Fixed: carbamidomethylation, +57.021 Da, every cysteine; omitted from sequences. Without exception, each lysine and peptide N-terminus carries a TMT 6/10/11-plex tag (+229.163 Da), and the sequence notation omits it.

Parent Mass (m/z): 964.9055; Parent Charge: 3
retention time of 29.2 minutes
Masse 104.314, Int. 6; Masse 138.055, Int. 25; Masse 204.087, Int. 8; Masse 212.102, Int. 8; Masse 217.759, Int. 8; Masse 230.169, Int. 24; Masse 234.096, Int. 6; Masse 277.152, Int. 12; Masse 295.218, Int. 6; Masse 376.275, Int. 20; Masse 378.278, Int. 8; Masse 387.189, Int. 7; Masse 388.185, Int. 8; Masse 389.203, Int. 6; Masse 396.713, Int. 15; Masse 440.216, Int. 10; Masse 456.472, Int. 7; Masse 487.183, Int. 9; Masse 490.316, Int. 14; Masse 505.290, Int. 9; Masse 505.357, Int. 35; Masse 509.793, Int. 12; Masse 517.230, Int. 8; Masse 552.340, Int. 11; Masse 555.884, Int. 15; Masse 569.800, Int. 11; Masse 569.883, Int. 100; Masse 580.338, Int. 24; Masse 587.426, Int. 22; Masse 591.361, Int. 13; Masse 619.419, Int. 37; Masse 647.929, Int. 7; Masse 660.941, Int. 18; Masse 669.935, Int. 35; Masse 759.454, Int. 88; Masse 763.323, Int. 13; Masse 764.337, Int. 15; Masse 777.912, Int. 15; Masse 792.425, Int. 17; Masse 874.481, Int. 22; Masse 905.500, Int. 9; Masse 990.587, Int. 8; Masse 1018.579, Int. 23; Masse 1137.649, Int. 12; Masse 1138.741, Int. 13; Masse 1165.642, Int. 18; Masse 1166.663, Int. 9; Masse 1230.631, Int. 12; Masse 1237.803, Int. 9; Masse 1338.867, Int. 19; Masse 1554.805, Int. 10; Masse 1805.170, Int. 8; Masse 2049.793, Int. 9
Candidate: KPVILEVTPGGIDQIDPATNK, high
PTMs: only the fixed ones
Molecular formula: C122[13C]12H225N28[15N]3O38
Theoretical neutral mass: 2891.6940 Da
Cleavages seen: 11 of 20
Protein: DnaJ heat shock protein family (Hsp40) member C13 (DNAJC13, A0A8V0ZEQ5)
Precursor neutral mass: 2891.695 Da
Residues the ladder does not order: P2-L5, P9-I12, D13-I15, P17-A18
Fragment annotation:
- 212.102: internal PGG
- 230.169: whole tag
- 376.275: y1
- 490.316: y2
- 505.357: b5++
- 569.883: b6++
- 587.426: b1
- 591.361: y3
- 619.419: b7++
- 660.941: b8-H2O++
- 669.935: b8++
- 759.454: y5
- 777.912: y13++
- 874.481: y6
- 1138.741: b6
- 1230.631: y9
- 1237.803: b7
- 1338.867: b8
- 1554.805: y13

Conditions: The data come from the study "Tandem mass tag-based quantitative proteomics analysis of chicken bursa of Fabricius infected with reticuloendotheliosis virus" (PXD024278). Sampled organism(s): Gallus gallus. Sample details: strain: specific-pathogen-free chicken; material: bursa of Fabricius; fraction: 5. Enzymatic digestion was performed using trypsin. Tandem mass spectra were obtained on Q Exactive Plus by means of HCD fragmentation.